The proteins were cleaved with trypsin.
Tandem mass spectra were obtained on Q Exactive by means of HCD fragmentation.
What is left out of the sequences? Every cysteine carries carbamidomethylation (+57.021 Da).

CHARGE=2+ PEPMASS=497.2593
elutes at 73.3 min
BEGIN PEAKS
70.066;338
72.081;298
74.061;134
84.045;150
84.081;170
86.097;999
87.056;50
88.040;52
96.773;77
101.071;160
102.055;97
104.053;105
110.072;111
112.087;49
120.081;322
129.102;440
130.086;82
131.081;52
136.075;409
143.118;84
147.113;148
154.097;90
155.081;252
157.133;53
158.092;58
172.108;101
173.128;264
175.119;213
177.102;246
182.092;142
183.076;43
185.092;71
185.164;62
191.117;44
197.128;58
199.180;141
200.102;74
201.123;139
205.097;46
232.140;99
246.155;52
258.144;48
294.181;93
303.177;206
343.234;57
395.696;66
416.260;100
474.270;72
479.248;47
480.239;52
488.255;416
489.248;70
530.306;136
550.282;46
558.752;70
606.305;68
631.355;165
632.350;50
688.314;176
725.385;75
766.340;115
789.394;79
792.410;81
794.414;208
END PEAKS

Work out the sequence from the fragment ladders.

Taking the precursor at m/z 497.2593 with its charge of 2+, we get a neutral mass of 992.504 Da.

y ladder from the C-terminus, baseline water + proton = 19.018:
y1 175.119: +156.101 = R
y2 232.140: +57.021 = G
y3 303.177: +71.037 = A
y4 416.260: +113.083 = L/I
y5 530.306: +114.046 = N
y6 631.355: +101.049 = T
y7 794.414: +163.059 = Y
Remainder from the last y ion to MH+: 199.10 = a gap that may be A + Q (this step gives no order)

Sequence with mass gaps: [gap 199.10]YTNLAGR. Each L may be isoleucine.

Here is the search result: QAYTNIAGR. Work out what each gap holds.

- QA: calculated 199.096, observed 199.10
Total: 992.504 Da calculated, 992.504 Da from the precursor.

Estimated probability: 0.99
Identified fragments: 74.061 = immonium T, 84.045 = immonium Q-NH3, 86.097 = immonium L/I, 87.056 = immonium N, 101.071 = a1, 112.087 = immonium R-NH3, 136.075 = immonium Y, 158.092 = y1-NH3, 172.108 = a2, 175.119 = y1, 182.092 = b2-H2O, 183.076 = b2-NH3, 200.102 = b2, 232.140 = y2, 303.177 = y3, 416.260 = y4, 488.255 = prec-H2O 2+, 530.306 = y5, 631.355 = y6, 794.414 = y7